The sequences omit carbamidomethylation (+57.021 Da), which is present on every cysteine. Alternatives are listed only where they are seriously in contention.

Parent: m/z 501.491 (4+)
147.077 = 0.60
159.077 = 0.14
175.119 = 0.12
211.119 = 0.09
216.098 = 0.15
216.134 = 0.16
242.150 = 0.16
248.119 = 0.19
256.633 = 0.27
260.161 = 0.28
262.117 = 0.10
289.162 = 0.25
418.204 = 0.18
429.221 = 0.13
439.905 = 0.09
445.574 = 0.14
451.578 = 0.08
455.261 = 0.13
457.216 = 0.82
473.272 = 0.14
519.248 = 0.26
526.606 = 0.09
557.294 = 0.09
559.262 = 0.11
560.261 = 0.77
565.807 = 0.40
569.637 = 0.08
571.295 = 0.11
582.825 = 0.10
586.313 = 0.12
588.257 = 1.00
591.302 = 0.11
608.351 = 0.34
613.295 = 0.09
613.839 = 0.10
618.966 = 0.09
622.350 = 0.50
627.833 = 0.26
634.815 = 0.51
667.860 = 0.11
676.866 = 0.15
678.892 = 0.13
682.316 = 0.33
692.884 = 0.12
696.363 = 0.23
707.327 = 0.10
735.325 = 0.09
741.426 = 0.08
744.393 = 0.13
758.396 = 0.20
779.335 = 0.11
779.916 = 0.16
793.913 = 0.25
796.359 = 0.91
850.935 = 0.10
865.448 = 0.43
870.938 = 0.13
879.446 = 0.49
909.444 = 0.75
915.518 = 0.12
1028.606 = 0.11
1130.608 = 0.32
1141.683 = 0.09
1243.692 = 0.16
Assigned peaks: y1 +R 175.119, y2 +N 289.162, y3 +E 418.204, y4 +T 519.248, y5 +Y 682.316, y6 +N 796.359, y7 +I 909.444, y10^2+ +GSK 591.302, y11^2+ +S 634.815, b4 457.216, b5 +M 588.257, b6 +F 735.325, y6-17 779.335, b2-17 211.119, a4 429.221, a5 560.261, a6 707.327
Best match: ARDNMFSGSKINYTENR - very strong
PTMs: none | Formula: C83H131N27O29S | Calculated mass: 2001.9327 Da | Backbone bonds with an ion: 11 of 16 | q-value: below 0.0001 | From protein: Glucose-6-phosphate isomerase (Gpi, P06745) | Taxon: Mus musculus | Residues the ladder does not order: A1-N4, G8-K10

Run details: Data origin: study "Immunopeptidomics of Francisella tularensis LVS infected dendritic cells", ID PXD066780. Prep note: protease digestion skipped. Acquired on Q Exactive.